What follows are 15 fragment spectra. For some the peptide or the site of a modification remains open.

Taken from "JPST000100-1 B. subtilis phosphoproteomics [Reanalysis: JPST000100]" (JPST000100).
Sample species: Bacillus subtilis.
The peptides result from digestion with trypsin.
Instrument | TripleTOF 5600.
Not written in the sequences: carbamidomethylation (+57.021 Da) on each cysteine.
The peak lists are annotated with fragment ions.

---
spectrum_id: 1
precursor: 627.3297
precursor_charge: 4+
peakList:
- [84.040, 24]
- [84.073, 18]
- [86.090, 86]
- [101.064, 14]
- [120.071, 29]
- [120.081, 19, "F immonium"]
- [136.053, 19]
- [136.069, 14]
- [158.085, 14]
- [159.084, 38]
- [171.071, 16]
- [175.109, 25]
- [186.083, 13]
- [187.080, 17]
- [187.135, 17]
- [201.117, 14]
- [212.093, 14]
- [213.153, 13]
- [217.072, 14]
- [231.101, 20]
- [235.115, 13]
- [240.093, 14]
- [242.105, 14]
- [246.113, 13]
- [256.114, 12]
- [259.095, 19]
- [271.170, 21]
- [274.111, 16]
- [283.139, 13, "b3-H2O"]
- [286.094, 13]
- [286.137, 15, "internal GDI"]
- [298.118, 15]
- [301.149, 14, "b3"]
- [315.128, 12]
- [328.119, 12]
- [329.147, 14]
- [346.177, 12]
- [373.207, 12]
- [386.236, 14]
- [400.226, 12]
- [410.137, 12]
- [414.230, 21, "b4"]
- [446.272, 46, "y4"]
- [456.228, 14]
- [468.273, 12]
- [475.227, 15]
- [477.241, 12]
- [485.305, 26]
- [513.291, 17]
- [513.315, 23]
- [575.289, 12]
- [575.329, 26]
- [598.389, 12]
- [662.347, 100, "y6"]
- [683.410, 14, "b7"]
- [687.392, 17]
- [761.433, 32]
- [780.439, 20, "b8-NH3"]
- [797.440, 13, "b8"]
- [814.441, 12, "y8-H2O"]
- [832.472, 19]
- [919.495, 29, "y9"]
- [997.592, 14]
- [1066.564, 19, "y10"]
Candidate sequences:
1. KGDIVIGNLSWQEFSAVSESALR | 90%
Formula: C111H176N30O36
Calculated mass: 2505.2864 Da
Backbone bonds with an ion: 8 of 22
Protein: Putative NADP-dependent oxidoreductase YfmJ (yfmJ, O34812)
Stretches of unproven order: K1-D3, V5-G7, L9-E13, S15-V17, S18-E19, S20-R23

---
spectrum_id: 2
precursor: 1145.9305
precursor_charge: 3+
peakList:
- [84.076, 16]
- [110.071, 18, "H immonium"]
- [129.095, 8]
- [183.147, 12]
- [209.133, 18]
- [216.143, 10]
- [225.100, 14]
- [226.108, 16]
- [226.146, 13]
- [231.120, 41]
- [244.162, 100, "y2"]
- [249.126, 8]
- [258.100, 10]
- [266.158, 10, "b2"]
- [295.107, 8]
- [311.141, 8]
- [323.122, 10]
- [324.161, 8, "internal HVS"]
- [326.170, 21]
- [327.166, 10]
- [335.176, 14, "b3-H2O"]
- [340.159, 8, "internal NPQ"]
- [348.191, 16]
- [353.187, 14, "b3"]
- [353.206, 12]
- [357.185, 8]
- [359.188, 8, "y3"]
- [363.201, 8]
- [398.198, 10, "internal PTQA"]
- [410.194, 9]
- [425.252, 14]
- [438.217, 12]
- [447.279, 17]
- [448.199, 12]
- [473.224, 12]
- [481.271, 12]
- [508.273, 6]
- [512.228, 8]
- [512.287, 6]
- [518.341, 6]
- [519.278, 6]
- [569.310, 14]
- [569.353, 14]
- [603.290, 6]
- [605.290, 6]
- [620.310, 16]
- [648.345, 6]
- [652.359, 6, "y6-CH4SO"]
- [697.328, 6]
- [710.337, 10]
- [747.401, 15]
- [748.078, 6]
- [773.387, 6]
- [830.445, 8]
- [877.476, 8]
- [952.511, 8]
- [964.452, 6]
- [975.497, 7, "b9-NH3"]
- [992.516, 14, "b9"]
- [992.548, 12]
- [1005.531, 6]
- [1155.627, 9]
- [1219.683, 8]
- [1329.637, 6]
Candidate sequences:
1. KHSKPTQANPQGGISNQEAPIHVSNVM[Oxidation]PLDPK | 60%

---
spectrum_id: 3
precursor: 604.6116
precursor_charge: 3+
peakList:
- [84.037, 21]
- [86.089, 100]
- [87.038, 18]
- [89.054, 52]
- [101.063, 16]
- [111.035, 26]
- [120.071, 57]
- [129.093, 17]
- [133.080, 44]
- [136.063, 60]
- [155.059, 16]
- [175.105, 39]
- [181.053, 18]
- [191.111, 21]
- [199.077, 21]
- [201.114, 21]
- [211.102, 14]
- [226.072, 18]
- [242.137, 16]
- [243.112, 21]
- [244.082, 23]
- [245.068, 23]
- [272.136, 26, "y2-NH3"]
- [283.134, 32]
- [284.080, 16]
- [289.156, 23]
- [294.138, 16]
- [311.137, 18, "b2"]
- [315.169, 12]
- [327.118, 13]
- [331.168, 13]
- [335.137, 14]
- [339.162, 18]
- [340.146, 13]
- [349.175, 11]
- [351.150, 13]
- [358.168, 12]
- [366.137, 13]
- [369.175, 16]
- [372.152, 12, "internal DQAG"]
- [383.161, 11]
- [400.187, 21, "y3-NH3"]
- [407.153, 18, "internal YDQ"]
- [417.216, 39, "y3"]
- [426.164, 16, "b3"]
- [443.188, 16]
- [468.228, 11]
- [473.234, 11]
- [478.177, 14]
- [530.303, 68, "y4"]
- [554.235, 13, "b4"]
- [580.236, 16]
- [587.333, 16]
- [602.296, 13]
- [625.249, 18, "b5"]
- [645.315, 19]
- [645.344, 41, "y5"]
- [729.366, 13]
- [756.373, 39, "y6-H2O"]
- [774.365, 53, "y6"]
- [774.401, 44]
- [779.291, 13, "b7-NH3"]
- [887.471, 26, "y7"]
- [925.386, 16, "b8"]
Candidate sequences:
1. FYDQAGNEIEDLQNR | 99%
Formula: C77H114N22O29
Calculated mass: 1810.8122 Da
Backbone bonds with an ion: 9 of 14
Protein: Probable metallophosphoesterase YsnB (ysnB, P94559)
Stretches of unproven order: F1-Y2, G6-E8, Q13-R15

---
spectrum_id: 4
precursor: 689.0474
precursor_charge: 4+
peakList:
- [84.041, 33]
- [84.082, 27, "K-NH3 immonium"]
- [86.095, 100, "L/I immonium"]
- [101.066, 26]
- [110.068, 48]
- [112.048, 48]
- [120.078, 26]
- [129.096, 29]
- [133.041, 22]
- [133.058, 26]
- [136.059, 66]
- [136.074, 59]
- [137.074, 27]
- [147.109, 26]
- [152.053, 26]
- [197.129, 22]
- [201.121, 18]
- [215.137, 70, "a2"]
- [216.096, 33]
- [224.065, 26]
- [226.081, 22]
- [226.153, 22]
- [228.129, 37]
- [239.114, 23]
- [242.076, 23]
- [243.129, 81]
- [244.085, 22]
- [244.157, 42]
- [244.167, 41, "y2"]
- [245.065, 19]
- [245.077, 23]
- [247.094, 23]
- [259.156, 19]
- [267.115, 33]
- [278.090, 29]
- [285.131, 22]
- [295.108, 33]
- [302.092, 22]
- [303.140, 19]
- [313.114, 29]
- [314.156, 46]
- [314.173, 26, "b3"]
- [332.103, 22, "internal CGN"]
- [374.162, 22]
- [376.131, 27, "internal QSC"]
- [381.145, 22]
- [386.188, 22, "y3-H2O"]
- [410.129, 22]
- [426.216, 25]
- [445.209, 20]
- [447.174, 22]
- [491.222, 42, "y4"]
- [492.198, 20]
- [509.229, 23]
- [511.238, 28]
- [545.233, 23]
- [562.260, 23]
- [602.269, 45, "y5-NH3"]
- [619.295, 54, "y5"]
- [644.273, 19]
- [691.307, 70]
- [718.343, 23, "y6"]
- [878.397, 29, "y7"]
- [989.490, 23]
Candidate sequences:
1. LEALMDEGGLADCGNSQNCVQSCPK | 90%
Formula: C108H177N33O43S4
Calculated mass: 2752.1561 Da
Backbone bonds with an ion: 6 of 24
Protein: Succinate dehydrogenase iron-sulfur subunit (sdhB, P08066)
Stretches of unproven order: L1-A3, L4-N18, S22-C23, P24-K25

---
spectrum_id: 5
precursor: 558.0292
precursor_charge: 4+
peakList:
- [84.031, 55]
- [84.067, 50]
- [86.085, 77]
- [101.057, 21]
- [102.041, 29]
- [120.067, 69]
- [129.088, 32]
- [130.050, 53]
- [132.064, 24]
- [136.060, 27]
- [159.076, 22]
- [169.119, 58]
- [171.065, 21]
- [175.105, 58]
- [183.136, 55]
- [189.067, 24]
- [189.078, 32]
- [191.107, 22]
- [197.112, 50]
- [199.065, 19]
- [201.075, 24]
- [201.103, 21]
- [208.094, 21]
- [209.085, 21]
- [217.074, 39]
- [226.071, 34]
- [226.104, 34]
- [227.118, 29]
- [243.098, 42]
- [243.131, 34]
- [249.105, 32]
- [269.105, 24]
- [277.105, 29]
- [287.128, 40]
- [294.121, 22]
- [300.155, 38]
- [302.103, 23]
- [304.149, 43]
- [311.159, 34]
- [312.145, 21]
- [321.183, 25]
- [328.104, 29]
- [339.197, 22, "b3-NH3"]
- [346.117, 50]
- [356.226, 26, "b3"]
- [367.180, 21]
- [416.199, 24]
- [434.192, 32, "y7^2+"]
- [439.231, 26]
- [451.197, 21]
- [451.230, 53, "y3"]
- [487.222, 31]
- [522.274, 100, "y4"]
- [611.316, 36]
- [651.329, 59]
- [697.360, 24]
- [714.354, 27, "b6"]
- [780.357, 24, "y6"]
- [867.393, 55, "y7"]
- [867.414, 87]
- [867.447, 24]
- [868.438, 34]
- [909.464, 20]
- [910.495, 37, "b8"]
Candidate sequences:
1. NKIDWGPVNQPISEEAFER | 90%
Formula: C99H149N27O32
Calculated mass: 2228.0862 Da
Backbone bonds with an ion: 7 of 18
Protein: Phosphoenolpyruvate carboxykinase (ATP) (pckA, P54418)
Stretches of unproven order: N1-I3, D4-G6, P7-V8, N9-I12, F17-R19

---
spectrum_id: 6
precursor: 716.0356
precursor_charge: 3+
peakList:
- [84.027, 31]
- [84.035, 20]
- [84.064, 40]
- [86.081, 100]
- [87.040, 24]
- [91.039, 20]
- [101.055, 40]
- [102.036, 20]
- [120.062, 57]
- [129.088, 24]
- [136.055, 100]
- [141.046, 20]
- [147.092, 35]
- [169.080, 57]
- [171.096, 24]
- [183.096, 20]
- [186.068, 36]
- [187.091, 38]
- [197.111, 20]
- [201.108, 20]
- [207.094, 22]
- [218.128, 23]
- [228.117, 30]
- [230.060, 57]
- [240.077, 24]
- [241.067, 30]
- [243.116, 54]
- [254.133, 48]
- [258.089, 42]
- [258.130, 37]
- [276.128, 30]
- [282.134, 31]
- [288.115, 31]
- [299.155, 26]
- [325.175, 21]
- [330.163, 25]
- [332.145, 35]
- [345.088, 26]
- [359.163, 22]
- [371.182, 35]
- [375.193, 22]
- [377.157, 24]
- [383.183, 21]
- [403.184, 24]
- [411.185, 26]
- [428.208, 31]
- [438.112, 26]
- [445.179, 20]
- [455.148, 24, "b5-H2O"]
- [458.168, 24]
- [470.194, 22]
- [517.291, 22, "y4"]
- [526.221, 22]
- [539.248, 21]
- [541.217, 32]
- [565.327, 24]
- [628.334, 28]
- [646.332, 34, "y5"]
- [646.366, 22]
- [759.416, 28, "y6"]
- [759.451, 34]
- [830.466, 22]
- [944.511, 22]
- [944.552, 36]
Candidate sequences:
1. GANDDITPAYALNALEQIEK | 90%
Formula: C93H148N24O34
Calculated mass: 2145.0590 Da
Backbone bonds with an ion: 3 of 19
Protein: Ribokinase (rbsK, P36945)
Stretches of unproven order: G1-A14, Q17-K20

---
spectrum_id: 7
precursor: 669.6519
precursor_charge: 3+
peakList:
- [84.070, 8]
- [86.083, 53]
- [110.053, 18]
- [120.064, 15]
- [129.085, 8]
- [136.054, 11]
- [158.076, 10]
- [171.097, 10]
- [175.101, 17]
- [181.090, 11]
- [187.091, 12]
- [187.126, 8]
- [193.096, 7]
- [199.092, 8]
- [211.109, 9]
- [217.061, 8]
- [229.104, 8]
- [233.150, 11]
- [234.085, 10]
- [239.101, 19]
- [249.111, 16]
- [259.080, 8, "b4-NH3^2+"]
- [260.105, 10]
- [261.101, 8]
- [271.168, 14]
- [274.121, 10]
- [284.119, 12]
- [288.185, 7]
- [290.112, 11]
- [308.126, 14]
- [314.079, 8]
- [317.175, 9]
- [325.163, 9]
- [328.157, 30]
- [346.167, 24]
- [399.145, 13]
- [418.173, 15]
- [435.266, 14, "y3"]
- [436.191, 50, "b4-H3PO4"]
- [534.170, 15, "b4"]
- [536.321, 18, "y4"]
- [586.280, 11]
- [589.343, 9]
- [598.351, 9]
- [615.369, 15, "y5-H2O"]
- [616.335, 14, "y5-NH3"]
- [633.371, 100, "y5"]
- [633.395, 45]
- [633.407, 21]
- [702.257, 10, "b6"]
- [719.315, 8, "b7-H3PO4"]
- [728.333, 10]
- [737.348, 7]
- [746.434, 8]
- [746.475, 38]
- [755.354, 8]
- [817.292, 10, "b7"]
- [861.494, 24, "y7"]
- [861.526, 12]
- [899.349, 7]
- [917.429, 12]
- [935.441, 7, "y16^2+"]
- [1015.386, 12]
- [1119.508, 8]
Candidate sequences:
1. HT[Phospho]SQPADDTLDIPTFLR | 60%
2. HTS[Phospho]QPADDTLDIPTFLR | 40%
The site of the modification is ambiguous.
Protein: Cell division protein FtsZ (ftsZ, P17865)

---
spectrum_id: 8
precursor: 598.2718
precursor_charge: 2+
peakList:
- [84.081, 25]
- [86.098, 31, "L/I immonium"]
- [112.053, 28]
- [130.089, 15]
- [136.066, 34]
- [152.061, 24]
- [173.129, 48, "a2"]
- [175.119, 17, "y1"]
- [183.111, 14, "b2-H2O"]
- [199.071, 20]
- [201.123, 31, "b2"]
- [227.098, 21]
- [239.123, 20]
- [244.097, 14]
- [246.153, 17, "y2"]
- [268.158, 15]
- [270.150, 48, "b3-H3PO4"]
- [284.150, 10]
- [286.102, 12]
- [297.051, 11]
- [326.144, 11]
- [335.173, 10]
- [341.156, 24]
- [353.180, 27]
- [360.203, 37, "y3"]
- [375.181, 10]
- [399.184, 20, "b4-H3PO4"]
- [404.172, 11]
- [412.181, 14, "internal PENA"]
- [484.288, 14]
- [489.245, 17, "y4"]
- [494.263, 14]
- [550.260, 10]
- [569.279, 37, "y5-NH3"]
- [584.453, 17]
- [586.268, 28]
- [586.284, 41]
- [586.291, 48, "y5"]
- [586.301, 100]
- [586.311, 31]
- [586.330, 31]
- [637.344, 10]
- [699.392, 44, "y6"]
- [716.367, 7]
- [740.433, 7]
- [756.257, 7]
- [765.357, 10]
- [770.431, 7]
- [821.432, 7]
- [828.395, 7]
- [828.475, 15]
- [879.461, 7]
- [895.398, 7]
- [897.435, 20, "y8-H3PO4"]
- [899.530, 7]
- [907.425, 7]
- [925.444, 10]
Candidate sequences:
1. SLS[Phospho]ELPENAR | 98%
Formula: C46H79N14O21P
Calculated mass: 1194.5282 Da
Backbone bonds with an ion: 7 of 9
Protein: Adenylosuccinate synthetase (purA, P29726)
Stretches of unproven order: S1-L2, S3-E4

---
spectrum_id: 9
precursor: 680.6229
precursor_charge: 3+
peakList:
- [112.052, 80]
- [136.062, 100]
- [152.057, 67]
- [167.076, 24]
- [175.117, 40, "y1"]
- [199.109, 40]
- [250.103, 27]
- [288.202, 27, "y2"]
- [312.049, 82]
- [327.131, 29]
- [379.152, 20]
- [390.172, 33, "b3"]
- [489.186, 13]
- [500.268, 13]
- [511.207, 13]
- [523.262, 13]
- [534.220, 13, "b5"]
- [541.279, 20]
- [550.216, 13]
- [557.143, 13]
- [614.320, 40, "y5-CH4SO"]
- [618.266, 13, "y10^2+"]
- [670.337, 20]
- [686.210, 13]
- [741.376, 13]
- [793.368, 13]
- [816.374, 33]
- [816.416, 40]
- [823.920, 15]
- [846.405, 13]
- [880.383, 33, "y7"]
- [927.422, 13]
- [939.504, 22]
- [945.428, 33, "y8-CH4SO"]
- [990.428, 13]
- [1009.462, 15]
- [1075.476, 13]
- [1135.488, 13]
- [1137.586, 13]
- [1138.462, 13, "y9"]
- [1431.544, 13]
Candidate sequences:
1. M[Oxidation]EIGSAEAPEESDNM[Oxidation]EIR | 90%
Formula: C80H130N22O36S2
Calculated mass: 2038.8460 Da
Backbone bonds with an ion: 7 of 17
Protein: Cell shape-determining protein MreB (mreB, Q01465)
Stretches of unproven order: M1-I3, G4-S5, A6-A8, S12-E16

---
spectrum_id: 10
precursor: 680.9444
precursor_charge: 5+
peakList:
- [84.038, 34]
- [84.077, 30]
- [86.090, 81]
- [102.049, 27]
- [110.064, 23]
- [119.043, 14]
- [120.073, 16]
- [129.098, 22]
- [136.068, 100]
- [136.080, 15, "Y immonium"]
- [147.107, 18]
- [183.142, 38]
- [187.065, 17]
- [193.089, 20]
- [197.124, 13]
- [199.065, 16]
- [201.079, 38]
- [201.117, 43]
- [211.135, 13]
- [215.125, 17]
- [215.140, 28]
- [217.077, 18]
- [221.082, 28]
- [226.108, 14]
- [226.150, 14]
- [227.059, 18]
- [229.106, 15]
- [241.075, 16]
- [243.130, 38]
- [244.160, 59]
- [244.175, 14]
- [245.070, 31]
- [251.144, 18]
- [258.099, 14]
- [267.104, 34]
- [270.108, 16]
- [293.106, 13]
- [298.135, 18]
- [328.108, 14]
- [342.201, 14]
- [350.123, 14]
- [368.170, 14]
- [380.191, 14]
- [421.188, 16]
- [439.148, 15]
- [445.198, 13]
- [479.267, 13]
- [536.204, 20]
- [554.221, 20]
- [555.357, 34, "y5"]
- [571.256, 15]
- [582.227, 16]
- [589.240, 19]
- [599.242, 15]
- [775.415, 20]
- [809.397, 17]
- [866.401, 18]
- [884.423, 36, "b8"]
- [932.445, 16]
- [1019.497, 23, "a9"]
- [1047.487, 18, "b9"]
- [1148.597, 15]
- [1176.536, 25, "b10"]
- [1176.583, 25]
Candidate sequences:
1. EDERSPLGYELAVTDIEVIHEATDYPITPK | 60%

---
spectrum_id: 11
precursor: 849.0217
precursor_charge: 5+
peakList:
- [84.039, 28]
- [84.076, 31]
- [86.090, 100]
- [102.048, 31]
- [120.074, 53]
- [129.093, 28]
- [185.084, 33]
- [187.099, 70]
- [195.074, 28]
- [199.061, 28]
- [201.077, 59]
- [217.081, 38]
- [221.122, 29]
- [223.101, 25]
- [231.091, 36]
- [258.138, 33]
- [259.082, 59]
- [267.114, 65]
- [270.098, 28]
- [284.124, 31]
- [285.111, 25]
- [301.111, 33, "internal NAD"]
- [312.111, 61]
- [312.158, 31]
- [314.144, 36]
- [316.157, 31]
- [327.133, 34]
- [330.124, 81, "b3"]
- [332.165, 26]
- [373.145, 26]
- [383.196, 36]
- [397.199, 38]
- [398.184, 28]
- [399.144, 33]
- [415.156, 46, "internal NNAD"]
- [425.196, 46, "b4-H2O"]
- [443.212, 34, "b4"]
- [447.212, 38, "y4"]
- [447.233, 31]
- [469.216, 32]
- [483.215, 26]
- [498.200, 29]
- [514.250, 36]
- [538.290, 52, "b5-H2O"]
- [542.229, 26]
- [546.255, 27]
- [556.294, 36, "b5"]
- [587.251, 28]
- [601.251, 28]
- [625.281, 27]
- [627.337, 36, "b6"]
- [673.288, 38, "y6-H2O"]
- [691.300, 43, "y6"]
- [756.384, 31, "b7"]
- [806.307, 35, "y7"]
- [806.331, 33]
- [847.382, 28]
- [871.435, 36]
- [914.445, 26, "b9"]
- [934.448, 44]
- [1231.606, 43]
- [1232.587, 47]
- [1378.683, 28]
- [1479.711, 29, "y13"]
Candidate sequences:
1. EEALLAEASEVLGSSSNTFSVLNNADITFPSIKDEDGNEK | 90%
Formula: C181H286N46O71
Calculated mass: 4240.0183 Da
Backbone bonds with an ion: 10 of 39
Protein: Oligopeptidase PepF (pepF, O31605)
Stretches of unproven order: E1-A3, A8-S9, E10-I27, T28-K33, E35-D36, G37-K40

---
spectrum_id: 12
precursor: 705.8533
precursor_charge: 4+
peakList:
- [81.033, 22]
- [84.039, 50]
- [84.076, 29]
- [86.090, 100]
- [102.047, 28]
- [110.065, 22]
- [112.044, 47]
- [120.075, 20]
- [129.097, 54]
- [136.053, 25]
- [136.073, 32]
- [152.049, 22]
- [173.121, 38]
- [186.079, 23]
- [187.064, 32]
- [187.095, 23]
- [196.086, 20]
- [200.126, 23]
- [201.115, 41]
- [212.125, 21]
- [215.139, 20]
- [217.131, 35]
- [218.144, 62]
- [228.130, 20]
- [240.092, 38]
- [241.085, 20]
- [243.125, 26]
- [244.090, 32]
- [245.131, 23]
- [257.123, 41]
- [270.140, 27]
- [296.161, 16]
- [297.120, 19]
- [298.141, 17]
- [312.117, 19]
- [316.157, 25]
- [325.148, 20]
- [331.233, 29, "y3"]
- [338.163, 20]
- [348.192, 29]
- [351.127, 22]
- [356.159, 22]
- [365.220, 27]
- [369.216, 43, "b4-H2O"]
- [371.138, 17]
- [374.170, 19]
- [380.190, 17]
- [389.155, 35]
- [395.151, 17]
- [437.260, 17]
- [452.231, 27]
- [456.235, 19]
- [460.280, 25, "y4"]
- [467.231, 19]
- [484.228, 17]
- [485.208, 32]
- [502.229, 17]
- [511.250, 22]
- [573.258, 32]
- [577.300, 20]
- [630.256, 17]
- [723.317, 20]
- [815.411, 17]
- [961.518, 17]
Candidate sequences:
1. LSVSLSLDQEAGECSVGQQQMIEIAK | 60%

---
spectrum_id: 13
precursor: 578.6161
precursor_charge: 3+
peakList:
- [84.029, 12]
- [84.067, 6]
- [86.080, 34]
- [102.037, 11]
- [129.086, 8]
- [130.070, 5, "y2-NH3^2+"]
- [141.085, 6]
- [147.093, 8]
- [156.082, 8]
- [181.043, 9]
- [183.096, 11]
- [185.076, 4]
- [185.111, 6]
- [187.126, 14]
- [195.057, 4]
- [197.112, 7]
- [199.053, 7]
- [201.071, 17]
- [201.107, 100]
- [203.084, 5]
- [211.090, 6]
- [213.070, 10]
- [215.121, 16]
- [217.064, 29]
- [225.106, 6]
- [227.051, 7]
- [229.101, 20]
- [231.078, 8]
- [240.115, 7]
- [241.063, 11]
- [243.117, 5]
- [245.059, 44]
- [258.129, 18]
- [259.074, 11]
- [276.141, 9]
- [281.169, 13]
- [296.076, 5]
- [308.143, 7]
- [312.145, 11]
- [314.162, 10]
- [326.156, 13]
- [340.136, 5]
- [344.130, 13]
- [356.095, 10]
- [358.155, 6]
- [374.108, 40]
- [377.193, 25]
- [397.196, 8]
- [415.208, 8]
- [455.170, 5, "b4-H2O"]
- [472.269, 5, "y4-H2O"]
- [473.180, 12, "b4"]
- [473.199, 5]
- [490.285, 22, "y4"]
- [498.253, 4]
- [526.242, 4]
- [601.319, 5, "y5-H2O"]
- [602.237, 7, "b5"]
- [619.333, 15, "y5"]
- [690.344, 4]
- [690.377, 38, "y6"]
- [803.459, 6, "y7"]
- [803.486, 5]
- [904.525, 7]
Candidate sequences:
1. DIDEEVETLAELTEK | 90%
Formula: C73H120N16O32
Calculated mass: 1732.8255 Da
Backbone bonds with an ion: 6 of 14
Protein: Trigger factor (tig, P80698)
Stretches of unproven order: D1-E4, V6-T8, L12-K15

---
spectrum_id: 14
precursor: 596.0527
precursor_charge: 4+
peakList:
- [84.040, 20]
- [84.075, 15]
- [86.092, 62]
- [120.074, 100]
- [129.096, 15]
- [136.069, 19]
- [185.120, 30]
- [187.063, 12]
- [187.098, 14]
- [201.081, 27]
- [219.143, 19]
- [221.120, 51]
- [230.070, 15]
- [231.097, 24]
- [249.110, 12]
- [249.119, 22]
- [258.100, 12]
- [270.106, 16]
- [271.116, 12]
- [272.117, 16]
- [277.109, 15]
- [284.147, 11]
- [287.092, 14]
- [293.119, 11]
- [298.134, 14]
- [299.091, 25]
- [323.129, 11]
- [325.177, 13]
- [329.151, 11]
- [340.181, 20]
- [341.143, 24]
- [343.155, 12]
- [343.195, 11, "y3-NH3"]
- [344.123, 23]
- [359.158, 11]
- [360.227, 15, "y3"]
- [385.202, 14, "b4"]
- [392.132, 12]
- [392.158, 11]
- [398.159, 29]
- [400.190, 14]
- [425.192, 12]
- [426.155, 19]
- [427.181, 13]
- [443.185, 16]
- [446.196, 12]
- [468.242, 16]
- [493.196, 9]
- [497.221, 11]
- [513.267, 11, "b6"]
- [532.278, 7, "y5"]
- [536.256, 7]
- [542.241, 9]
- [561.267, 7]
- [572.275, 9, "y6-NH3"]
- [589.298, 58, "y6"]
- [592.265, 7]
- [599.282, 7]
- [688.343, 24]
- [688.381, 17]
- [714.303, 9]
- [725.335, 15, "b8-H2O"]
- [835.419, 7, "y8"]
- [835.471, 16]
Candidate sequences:
1. LAAEAGETVTFEDVLFVGGDNVK | 90%
Formula: C106H165N25O37
Calculated mass: 2380.1798 Da
Backbone bonds with an ion: 6 of 22
Protein: Large ribosomal subunit protein bL21 (rplU, P26908)
Stretches of unproven order: L1-E4, A5-G6, E7-L15, F16-V17, G19-D20, N21-K23

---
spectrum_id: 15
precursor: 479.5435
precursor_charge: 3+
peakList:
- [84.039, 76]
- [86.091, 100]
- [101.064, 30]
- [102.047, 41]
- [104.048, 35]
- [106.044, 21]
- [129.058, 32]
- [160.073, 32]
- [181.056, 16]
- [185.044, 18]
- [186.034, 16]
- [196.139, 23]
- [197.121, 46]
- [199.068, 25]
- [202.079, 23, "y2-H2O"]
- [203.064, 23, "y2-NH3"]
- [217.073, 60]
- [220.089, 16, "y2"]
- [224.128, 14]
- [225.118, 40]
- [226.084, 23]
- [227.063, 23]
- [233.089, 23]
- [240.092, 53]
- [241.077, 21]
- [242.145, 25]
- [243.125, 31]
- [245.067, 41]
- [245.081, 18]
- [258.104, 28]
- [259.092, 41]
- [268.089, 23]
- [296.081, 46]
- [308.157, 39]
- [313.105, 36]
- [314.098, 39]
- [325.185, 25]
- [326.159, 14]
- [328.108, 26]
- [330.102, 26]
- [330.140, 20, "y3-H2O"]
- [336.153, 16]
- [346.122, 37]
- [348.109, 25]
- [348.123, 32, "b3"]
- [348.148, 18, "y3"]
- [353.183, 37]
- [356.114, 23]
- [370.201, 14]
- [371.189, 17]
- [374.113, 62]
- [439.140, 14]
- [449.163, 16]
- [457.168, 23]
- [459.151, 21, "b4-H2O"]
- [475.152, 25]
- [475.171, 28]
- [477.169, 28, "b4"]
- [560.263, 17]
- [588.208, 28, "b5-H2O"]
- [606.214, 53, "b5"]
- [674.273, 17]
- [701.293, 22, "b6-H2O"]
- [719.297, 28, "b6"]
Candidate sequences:
1. MTDEEIEQLQNS | 99%
Formula: C57H93N15O26S
Calculated mass: 1435.6137 Da
Backbone bonds with an ion: 6 of 11
Protein: UDP-N-acetylglucosamine 1-carboxyvinyltransferase 2 (murAB, P19670)
Stretches of unproven order: M1-D3, E7-L9, N11-S12